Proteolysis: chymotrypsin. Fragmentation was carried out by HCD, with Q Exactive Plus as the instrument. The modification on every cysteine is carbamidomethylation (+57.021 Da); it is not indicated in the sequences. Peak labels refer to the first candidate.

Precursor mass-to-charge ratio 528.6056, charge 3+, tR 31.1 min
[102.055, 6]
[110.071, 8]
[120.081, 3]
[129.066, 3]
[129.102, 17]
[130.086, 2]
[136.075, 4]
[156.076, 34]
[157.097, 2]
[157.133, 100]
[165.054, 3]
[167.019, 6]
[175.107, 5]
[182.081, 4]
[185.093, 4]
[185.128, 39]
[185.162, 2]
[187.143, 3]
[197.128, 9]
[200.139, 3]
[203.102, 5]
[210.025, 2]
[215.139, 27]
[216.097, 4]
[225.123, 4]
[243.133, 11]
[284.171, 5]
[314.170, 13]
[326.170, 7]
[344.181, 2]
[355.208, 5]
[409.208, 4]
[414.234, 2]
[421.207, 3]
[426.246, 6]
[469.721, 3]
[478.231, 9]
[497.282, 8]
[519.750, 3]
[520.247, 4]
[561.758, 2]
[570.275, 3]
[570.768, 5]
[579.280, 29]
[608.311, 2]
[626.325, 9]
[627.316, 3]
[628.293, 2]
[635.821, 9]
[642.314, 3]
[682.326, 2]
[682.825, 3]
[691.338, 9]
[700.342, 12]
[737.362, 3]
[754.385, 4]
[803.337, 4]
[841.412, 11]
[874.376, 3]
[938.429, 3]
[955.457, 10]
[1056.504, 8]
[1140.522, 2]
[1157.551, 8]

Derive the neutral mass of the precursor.
From (m/z − 1.00728) × 3 we get 1582.795 Da.

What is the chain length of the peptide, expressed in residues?
Its length is 15 residues.

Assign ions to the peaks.
156.076  y1
284.171  y2
355.208  y3
426.246  y4
497.282  y5
626.325  y6
754.385  y7
841.412  y8
421.207  y8(2+)
955.457  y9
478.231  y9(2+)
1056.504  y10
1157.551  y11
579.280  y11(2+)
635.821  y12(2+)
700.342  y13(2+)
185.128  b2
314.170  b3
608.311  y6-H2O
737.362  y7-NH3
938.429  y9-NH3
469.721  y9-NH3(2+)
519.750  y10-H2O(2+)
520.247  y10-NH3(2+)
1140.522  y11-NH3
570.275  y11-H2O(2+)
570.768  y11-NH3(2+)
691.338  y13-H2O(2+)
157.133  a2
175.107  int(TT-CO)
185.093  int(TT-H2O)
187.143  int(IT-CO)
197.128  int(IT-H2O)
200.139  int(AK)
203.102  int(TT)
215.139  int(IT)
216.097  int(TN)
225.123  int(IE-H2O)
243.133  int(IE)
326.170  int(EIT-H2O)
344.181  int(EIT)
102.055  imm(E)
110.071  imm(H)

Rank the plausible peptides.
{"AIEITTNSQEAAAKH": "99%"}

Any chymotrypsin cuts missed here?
There are none.

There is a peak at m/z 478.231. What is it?
The signal at m/z 478.231 is annotated y9(2+): the last 9 residues (NSQEAAAKH), charge 2+.